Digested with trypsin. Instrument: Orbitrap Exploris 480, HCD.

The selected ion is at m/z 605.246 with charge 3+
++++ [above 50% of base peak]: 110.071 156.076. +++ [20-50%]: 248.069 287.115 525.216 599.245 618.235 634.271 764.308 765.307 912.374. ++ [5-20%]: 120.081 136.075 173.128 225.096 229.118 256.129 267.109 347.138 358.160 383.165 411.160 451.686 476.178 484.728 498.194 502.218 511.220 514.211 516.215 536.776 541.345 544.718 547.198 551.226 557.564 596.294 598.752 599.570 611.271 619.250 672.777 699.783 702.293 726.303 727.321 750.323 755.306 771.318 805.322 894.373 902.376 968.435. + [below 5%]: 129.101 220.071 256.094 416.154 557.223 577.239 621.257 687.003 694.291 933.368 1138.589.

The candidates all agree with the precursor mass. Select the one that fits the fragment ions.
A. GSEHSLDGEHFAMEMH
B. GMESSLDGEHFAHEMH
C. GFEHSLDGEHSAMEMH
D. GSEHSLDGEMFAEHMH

A
Number of matched b and y ions: 21 for A, 6 for B, 10 for C and 14 for D.

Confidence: secure, 99%
Peak assignments:
imm H: 110.071
y1: 156.076
y6: 765.307
b10++: 525.216
y2: 287.115
b12++: 634.271
b14++: 764.308
precursor-H2O+++: 599.245
b9: 912.374
y5: 618.235
y13+++: 514.211
y12++: 702.293
b11++: 598.752
b4: 411.160
precursor-NH3+++: 599.570
y7++: 451.686
y9++: 544.718
b7: 726.303
b13++: 699.783
b14-H2O++: 755.306
y7: 902.376
b8-H2O++: 383.165
imm F: 120.081
b5: 498.194
int LD: 229.118
y4: 547.198
y8++: 516.215
int HS: 225.096
int EH: 267.109
b9-H2O: 894.373
b6: 611.271
y3: 416.154
b3-H2O: 256.094
y14+++: 557.223